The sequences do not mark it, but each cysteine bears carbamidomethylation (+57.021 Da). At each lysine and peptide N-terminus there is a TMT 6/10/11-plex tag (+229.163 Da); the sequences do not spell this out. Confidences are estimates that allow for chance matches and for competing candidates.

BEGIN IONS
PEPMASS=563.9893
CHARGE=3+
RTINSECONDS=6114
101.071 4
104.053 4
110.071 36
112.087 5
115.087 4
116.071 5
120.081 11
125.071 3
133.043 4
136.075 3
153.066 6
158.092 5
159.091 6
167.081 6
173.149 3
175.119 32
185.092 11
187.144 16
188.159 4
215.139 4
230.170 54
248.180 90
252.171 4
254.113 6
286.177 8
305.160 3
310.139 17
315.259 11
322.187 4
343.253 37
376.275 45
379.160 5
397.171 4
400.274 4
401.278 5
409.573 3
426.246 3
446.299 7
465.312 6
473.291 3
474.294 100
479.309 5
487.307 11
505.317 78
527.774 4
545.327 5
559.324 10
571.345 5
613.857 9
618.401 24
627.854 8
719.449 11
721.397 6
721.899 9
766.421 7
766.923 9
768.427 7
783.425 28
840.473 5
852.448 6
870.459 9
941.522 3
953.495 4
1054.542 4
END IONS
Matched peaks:
* 376.275 = y1+ +K
* 505.317 = y2+ +E
* 618.401 = y3+ +I
* 719.449 = y4+ +T
* 343.253 = b1+ +L
* 474.294 = b2+ +M
* 571.345 = b3+ +P
* 783.425 = b5+ +PD
* 870.459 = b6+ +S
* 487.307 = y2-H2O+
* 852.448 = b6-H2O+
* 953.495 = b7-H2O+
* 1054.542 = b8-H2O+
* 315.259 = a1+
* 446.299 = a2+
* 187.144 = internal-TI-CO
* 215.139 = internal-TI
* 310.139 = internal-PPD
* 397.171 = internal-PPDS
* 104.053 = imm(M)
* 230.170 = tag ion
Peptide matches:
1. LMPPDSTTIEK, near certain, 99%
Modifications: only the fixed ones
Formula: C69[13C]8H130N14[15N]2O23S
Calculated monoisotopic mass: 1688.9425 Da
Bond coverage: 9 of 10
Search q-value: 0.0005
Protein: Ubiquitin carboxyl-terminal hydrolase 9X (Usp9x, P70398)
Observed mass: 1688.946 Da

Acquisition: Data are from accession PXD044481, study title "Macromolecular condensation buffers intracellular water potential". Organism(s): Mus musculus. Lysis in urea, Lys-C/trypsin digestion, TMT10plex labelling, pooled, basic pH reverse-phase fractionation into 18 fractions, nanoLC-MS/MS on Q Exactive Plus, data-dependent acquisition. Conditions of this sample: material: primary lung fibroblasts; tmt channels: control, hypoosmotic, hyperosmotic, low temperature, high temperature (duplicates) mixed in one run. Protein cleavage by trypsin. Acquired with HCD fragmentation.